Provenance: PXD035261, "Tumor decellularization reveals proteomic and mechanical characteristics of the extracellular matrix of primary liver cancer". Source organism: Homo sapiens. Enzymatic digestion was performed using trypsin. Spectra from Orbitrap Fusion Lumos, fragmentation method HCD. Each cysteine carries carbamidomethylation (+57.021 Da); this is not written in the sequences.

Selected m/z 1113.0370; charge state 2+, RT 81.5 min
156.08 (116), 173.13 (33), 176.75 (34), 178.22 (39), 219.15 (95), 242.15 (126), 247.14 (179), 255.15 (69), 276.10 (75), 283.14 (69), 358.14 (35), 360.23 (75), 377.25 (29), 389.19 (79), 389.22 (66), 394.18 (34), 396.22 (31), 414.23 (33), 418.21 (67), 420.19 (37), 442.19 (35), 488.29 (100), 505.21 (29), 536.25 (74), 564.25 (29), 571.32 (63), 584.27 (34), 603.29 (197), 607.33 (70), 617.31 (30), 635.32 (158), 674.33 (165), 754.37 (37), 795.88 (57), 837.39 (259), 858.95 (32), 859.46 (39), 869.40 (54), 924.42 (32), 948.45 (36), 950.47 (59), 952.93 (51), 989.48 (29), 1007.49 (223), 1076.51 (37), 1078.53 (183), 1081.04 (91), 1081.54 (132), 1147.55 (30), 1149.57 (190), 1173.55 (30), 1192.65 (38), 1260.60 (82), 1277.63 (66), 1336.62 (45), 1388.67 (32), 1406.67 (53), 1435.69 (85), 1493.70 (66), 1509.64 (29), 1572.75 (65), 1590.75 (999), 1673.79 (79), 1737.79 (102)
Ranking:
1. VFLQM[+15.9949]PSEQAAGLYAGQYVH (confidence 0.99)
Formula: C101H149N25O30S
Mass error: -1.3 ppm
Matched intensity: 85%
Protein: Collagen alpha-1(VIII) chain (COL8A1, P27658)
Location: 714-733
Observed mass: 2224.059 Da
Order not fixed by the main ion series: V1-F2, G16-Q17
Peak assignments:
- 1590.75: y15
- 837.39: y7
- 1007.49: y9
- 603.29: y5
- 1149.57: y11
- 1078.53: y10
- 247.14: b2
- 674.33: y6
- 635.32: b5
- 1081.54: parent-CH4SO++ isotope
- 242.15: int. LQ
- 156.08: y1
- 1737.79: y16
- 488.29: b4
- 219.15: a2
- 1081.04: parent-CH4SO++
- 1260.60: y12-NH3
- 1673.79: y16-CH4SO
- 389.19: int. LQM[+15.9949]
- 276.10: int. QM[+15.9949]
- 360.23: b3
- 536.25: int. FLQM[+15.9949]
- 607.33: a5
- 255.15: y2
- 418.21: y3
- 389.22: int. FLQ
- 1493.70: y14
- 1277.63: y12
- 1572.75: y15-H2O
- 571.32: b5-CH4SO
- 950.47: y8
- 795.88: y15++
- 869.40: y16++
- 1406.67: y13
- 420.19: int. YAGQ
- 1076.51: b9
- 948.45: b8
- 442.19: int. PSEQ
- 584.27: int. PSEQAA
- 924.42: y17-H2O++
- 1147.55: b10
- 617.31: b5-H2O